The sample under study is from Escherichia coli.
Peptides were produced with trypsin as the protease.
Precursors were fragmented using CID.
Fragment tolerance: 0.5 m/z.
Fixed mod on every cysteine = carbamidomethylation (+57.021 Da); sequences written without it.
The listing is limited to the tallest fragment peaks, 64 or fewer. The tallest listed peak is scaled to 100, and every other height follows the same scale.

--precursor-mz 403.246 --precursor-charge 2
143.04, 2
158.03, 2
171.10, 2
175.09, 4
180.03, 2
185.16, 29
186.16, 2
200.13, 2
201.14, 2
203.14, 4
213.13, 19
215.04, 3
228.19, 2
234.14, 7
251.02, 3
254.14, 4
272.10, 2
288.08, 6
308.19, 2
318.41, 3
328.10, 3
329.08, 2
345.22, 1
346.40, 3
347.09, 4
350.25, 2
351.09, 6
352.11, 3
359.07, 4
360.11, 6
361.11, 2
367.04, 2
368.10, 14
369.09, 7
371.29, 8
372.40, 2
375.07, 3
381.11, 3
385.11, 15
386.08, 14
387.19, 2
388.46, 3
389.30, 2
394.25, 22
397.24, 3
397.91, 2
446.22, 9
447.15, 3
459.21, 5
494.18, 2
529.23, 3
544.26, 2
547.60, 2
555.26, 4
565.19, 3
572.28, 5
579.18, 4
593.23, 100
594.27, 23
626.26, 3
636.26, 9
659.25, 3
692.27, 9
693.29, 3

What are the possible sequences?
1) LVM(+15.99)VISK 99%

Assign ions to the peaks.
* 234.14 = y2
* 347.09 = y3
* 446.22 = y4
* 593.23 = y5
* 692.27 = y6
* 213.13 = b2
* 360.11 = b3
* 459.21 = b4
* 572.28 = b5
* 659.25 = b6
* 185.16 = a2
* 394.25 = precursor-H2O++
* 361.11 = b3 iso1
* 447.15 = y4 iso1
* 594.27 = y5 iso1
* 693.29 = y6 iso1

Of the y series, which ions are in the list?
y2, y3, y4, y5 and y6.